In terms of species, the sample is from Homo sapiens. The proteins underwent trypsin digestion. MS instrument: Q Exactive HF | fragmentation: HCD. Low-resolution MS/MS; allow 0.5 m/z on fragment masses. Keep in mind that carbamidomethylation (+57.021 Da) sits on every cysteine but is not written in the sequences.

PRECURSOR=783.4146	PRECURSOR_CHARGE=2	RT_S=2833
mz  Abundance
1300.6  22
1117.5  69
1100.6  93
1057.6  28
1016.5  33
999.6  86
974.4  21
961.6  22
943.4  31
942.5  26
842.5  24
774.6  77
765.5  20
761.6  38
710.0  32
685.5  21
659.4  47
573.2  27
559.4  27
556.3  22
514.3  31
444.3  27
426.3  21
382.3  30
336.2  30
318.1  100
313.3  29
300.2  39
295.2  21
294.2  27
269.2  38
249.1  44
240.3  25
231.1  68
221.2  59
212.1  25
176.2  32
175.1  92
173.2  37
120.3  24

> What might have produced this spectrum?
FTSLTGGSLEELRR
Confidence in the match: very high
Not ruled out: n/a

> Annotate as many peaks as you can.
175.1 y1
221.2 a2
231.1 b2-H2O
249.1 b2
313.3 y2-H2O
318.1 b3-H2O
336.2 b3
426.3 y3-H2O
444.3 y3
556.3 y4-NH3
559.4 y10++
573.2 y4
659.4 y12++
710.0 y13++
774.6 precursor-H2O++
942.5 y8-NH3
1016.5 y9
1117.5 y10
1300.6 y12-NH3

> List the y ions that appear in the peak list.
y1, y3, y4, y9, y10, y12 and y13.

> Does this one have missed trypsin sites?
Cleavage was missed after R13, for a total of 1.